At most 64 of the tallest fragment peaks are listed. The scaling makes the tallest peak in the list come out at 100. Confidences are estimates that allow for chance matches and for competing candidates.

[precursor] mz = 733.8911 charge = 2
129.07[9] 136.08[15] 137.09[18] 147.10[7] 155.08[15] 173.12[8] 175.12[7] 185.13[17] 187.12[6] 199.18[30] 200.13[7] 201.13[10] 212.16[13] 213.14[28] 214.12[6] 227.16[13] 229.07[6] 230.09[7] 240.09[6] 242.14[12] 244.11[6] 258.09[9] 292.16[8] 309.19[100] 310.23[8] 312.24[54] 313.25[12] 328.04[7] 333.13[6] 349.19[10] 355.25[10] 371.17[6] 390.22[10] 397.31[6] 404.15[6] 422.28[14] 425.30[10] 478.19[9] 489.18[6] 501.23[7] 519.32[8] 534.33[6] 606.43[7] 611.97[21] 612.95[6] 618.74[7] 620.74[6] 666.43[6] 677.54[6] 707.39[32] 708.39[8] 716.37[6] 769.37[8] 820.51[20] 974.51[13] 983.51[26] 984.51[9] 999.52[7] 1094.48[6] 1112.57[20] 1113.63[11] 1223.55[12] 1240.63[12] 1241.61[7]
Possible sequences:
  ILQEYITQEGHK[+8.0142], probability 99%
PTMs: a heavy SILAC label on K12
Chemical formula: C59[13C]6H103N15[15N]2O21
Monoisotopic mass: 1465.7656 Da
Mass error: +1.4 ppm
Explained intensity: 41%
Protein: AP-1 complex subunit mu-1 (AP1M1, Q9BXS5)
Observed mass: 1465.768 Da
Order taken from the database: none
Peak assignments: 155.08 = y1+, 292.16 = y2+, 349.19 = y3+, 478.19 = y4+, 606.43 = y5+, 707.39 = y6+, 820.51 = y7+, 983.51 = y8+, 1112.57 = y9+, 1240.63 = y10+, 620.74 = y10++, 677.54 = y11++, 227.16 = b2+, 355.25 = b3+, 137.09 = y1-H2O+, 1094.48 = y9-H2O+, 1223.55 = y10-NH3+, 611.97 = y10-H2O++, 199.18 = a2+, 136.08 = imm. Y, 708.39 = y6+ isotope, 984.51 = y8+ isotope, 1113.63 = y9+ isotope, 1241.61 = y10+ isotope

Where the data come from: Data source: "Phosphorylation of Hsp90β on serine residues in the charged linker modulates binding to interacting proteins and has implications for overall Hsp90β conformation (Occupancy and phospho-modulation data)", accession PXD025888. The sample was prepared from Homo sapiens. Data were collected on Orbitrap Fusion. The fragment scans are low resolution (about ±0.5 m/z).